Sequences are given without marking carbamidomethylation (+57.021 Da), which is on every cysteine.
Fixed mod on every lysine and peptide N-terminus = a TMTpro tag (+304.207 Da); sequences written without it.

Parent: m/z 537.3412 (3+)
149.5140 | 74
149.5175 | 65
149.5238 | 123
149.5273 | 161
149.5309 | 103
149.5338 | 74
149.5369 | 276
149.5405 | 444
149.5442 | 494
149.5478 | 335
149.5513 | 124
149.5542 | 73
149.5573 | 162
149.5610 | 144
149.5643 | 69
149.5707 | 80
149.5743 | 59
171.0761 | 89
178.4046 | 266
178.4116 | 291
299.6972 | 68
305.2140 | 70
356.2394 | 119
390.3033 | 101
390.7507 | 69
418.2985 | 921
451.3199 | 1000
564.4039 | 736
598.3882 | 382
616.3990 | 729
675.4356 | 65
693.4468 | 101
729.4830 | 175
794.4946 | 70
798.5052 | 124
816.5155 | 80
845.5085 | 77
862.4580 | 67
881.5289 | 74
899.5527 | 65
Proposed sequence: IPTISTQ(deam)LK
How sure: high
Modifications: deamidation on Q7; Formula: C61[13C]14H130N12[15N]4O21; Calculated monoisotopic mass: 1608.9948 Da; Precursor mass error: +4.4 ppm; Explained intensity: 55%; Order taken from the database: P2-T3
Fragment matches:
149.5140 | 74 (n/a)
149.5175 | 65 (n/a)
149.5238 | 123 (n/a)
149.5273 | 161 (n/a)
149.5309 | 103 (n/a)
149.5338 | 74 (n/a)
149.5369 | 276 (n/a)
149.5405 | 444 (n/a)
149.5442 | 494 (n/a)
149.5478 | 335 (n/a)
149.5513 | 124 (n/a)
149.5542 | 73 (n/a)
149.5573 | 162 (n/a)
149.5610 | 144 (n/a)
149.5643 | 69 (n/a)
149.5707 | 80 (n/a)
149.5743 | 59 (n/a)
171.0761 | 89 (n/a)
178.4046 | 266 (n/a)
178.4116 | 291 (n/a)
299.6972 | 68 (n/a)
305.2140 | 70 (tag ion)
356.2394 | 119 (n/a)
390.3033 | 101 (a1)
390.7507 | 69 (n/a)
418.2985 | 921 (b1)
451.3199 | 1000 (y1)
564.4039 | 736 (y2)
598.3882 | 382 (b3-H2O)
616.3990 | 729 (b3)
675.4356 | 65 (y3-H2O)
693.4468 | 101 (y3)
729.4830 | 175 (b4)
794.4946 | 70 (y4)
798.5052 | 124 (b5-H2O)
816.5155 | 80 (b5)
845.5085 | 77 (n/a)
862.4580 | 67 (n/a)
881.5289 | 74 (y5)
899.5527 | 65 (b6-H2O)

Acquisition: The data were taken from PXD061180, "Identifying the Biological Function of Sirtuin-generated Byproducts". Sample source (organism): Homo sapiens. The sample: strain: HCT116; material: cell lysate; extract: soluble fraction after 48-58 °C heat gradient; multiplexed treatments: water control, O-acetyl-ADP-ribose, ADP-ribose, nicotinamide, NAD, AMP (1 mM each). The digesting enzyme was trypsin. Fragmentation by HCD; spectra measured on Orbitrap Fusion Lumos.